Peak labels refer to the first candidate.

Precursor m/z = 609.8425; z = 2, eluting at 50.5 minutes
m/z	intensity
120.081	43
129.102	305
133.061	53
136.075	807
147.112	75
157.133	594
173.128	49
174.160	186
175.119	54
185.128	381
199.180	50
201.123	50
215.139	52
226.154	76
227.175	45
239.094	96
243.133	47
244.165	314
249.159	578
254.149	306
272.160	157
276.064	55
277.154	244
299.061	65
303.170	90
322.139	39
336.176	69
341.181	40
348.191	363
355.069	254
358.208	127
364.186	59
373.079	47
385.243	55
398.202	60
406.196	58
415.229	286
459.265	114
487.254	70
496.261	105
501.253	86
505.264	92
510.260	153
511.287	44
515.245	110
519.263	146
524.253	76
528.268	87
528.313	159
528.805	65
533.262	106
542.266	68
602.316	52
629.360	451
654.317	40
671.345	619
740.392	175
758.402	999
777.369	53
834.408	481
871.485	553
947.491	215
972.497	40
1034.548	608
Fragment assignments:
- y1-H2O, 129.10
- Y immonium, 136.08
- y1, 147.11
- a2, 157.13
- b2, 185.13
- internal TI, 215.14
- y2-H2O, 226.15
- internal IE, 243.13
- y2, 244.17
- internal IY-CO, 249.16
- internal TIG-H2O, 254.15
- internal TIG, 272.16
- internal IY, 277.15
- y3-NH3, 341.18
- b3, 348.19
- y3, 358.21
- y4-NH3, 398.20
- internal YIE, 406.20
- y4, 415.23
- y5-NH3, 511.29
- y5, 528.31
- y6, 629.36
- y7-H2O, 740.39
- y7, 758.40
- y8, 871.49
- y9, 1034.55
Sequence: AIYIETIGNPK
ID confidence: confident
Other contenders: none
PTMs: none; Elemental formula: C56H91N13O17; Precursor error: +4.0 ppm; Share of listed intensity explained: 66%; Cleavages seen: 9 of 10; Protein's organism: Candida albicans; Residues the ladder does not order: A1-I2

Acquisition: Organism: Candida albicans. Proteomic identification of proteins carried by extracellular vesicles isolated from 48-h biofilms of Candida albicans, used to study the vesicles' roles in caspofungin tolerance, biofilm detachment and proteolytic activity. The deposited run covers vesicles from strain SC5314. Sample conditions: strain: SC5314; material: biofilm-derived extracellular vesicles; medium: RPMI 1640 with HEPES; time: 48 h biofilm growth. Proteolysis: trypsin. Which instrument? Q Exactive HF.